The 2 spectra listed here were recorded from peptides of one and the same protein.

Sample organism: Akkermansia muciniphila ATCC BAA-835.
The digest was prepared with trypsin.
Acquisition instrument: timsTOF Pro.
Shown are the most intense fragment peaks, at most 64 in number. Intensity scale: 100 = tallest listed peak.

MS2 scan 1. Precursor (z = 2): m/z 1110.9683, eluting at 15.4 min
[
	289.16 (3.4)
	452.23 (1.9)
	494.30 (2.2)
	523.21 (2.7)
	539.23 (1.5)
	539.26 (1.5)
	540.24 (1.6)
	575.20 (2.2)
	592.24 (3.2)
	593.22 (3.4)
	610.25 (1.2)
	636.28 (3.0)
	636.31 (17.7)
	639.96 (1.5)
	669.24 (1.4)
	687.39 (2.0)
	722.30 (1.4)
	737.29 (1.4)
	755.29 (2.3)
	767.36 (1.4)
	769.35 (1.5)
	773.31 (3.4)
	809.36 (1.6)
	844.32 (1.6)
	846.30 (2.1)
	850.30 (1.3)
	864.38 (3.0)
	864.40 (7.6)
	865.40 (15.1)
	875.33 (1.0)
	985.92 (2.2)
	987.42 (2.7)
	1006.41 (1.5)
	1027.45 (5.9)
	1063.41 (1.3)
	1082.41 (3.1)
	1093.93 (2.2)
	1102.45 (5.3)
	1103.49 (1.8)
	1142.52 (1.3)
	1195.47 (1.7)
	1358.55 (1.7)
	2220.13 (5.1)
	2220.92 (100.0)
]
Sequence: SYTNGSYSGYNYPMPSYNR
Probability: 99%
Annotation: y2 = 289.16, y3 = 452.23, b5 = 523.21, y4 = 539.26, b6-H2O = 592.24, b6-NH3 = 593.22, b6 = 610.25, y5 = 636.31, b7-H2O = 755.29, y6 = 767.36, b7 = 773.31, y7 = 864.40, y17++ = 985.92, y8 = 1027.45, b10-NH3 = 1063.41, p-NH3++ = 1102.45, p = 2220.92

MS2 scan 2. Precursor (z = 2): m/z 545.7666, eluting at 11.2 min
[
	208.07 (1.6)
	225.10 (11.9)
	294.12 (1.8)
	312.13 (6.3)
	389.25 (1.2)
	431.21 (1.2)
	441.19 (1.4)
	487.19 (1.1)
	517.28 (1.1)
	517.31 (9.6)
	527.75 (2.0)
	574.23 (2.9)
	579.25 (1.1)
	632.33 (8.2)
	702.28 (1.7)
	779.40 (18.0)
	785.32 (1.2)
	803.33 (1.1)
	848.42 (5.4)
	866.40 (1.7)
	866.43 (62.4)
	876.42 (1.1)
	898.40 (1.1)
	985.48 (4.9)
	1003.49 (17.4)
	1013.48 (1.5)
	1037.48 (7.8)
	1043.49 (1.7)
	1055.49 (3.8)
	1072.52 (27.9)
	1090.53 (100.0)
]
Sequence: SHSFDQTLR
Probability: 99%
Annotation: b2 = 225.10, b3-H2O = 294.12, b3 = 312.13, y3 = 389.25, b4-H2O = 441.19, int. HSFD = 487.19, y4 = 517.31, b5 = 574.23, y5 = 632.33, b6 = 702.28, y6 = 779.40, b7-H2O = 785.32, b7 = 803.33, y7-H2O = 848.42, y7 = 866.43, b8-H2O = 898.40, y8-H2O = 985.48, y8 = 1003.49, p = 1090.53

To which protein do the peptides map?
Uncharacterized protein (Amuc_1412, B2UKW2).

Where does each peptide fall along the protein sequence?
SHSFDQTLR (116-124), SYTNGSYSGYNYPMPSYNR (375-393).

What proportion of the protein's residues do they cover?
28 of 404 residues (7%).